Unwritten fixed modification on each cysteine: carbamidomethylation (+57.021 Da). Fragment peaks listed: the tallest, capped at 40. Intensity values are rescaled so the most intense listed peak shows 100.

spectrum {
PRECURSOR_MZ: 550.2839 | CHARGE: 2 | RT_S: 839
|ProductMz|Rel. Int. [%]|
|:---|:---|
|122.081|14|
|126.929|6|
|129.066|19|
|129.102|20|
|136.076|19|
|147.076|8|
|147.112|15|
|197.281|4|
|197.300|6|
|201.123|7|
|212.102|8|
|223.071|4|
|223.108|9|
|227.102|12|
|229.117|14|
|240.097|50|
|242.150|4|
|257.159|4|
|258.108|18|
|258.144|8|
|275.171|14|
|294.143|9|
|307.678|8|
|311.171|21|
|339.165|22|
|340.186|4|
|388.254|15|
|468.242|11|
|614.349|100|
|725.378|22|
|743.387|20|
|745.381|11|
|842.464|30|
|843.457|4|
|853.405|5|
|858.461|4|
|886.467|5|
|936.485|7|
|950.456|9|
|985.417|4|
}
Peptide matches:
#1 EQVEPEIQK (high)
Elemental formula: C47H78N12O18
Calculated monoisotopic mass: 1098.5557 Da
Backbone bonds with an ion: 6 of 8
Neutral mass: 1098.553 Da
Order not fixed by the main ion series: E1-Q2, P5-E6
Peak identities: 129.102 -> y1-18 | 147.112 -> y1 | 201.123 -> int(VE-28) | 227.102 -> int(EP) | 229.117 -> int(VE) | 240.097 -> b2-18 | 242.150 -> int(IQ) | 257.159 -> y2-18 | 258.108 -> b2 | 258.144 -> y2-17 | 275.171 -> y2 | 307.678 -> y5(2+) | 339.165 -> b3-18 | 340.186 -> int(PEI) | 388.254 -> y3 | 468.242 -> int(PEIQ) | 614.349 -> y5 | 725.378 -> y6-18 | 743.387 -> y6 | 842.464 -> y7

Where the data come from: The digestion used trypsin. Note that fragmentation was by HCD.